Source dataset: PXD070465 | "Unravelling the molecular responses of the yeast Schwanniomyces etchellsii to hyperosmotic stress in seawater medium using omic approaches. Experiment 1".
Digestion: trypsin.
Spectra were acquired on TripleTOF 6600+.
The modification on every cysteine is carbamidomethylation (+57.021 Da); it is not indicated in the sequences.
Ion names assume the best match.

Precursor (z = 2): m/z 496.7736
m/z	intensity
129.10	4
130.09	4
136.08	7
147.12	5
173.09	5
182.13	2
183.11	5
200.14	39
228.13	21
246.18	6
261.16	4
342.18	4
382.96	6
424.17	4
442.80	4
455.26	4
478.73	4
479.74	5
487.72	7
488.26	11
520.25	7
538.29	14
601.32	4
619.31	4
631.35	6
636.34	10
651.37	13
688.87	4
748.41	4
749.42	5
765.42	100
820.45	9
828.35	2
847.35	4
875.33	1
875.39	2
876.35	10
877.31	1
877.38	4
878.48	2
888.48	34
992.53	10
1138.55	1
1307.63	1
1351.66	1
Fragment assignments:
246.18  y2
538.29  y4
651.37  y5
765.42  y6
228.13  b2
342.18  b3
455.26  b4
129.10  y1-H2O
200.14  a2
488.26  precursor-NH3^2
136.08  immonium Y
Top hit: NLNLYEVK, 95%
Theoretical neutral mass: 991.5338 Da
Share of listed intensity explained: 55%
Order taken from the database: N1-L2, Y5-E6, V7-K8